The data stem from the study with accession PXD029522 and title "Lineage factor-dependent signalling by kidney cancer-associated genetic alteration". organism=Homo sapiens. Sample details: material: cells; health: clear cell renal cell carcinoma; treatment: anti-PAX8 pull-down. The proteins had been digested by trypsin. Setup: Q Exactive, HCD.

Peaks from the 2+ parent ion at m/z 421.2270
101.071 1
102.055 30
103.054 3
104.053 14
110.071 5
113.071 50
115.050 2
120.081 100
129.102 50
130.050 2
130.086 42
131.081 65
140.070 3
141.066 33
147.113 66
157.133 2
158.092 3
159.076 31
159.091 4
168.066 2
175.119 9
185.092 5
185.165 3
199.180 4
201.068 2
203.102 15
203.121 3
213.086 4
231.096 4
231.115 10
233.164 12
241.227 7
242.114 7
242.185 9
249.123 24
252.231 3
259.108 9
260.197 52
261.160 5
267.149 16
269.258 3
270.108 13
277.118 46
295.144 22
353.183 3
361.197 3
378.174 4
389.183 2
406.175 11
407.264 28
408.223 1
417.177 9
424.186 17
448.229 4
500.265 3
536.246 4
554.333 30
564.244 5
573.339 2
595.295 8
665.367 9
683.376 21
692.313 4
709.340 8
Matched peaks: 102.055 E immonium, 120.081 F immonium, 129.102 y1-H2O, 130.086 y1-NH3, 131.081 a2, 141.066 b2-H2O, 147.113 y1, 159.076 b2, 203.102 int TE-CO, 213.086 int TE-H2O, 231.096 int TE, 233.164 int FL-CO, 242.185 y2-H2O, 249.123 int EF-CO, 259.108 int EF-H2O, 260.197 y2, 261.160 int FL, 267.149 int FF-CO, 270.108 b3-H2O, 277.118 int EF, 295.144 int FF, 406.175 int EFF-H2O, 407.264 y3, 417.177 b4-H2O, 424.186 int EFF, 554.333 y4, 564.244 b5-H2O, 665.367 y5-H2O, 683.376 y5
Match: GTEFFLK (99%)
Modifications: none
Formula: C41H60N8O11
Theoretical neutral mass: 840.4382 Da
Error: +1.5 ppm
Explained intensity: 80%
Bonds covered: 5 of 6
Source protein: Nucleus accumbens-associated protein 1 (NACC1, Q96RE7)
Protein's organism: Homo sapiens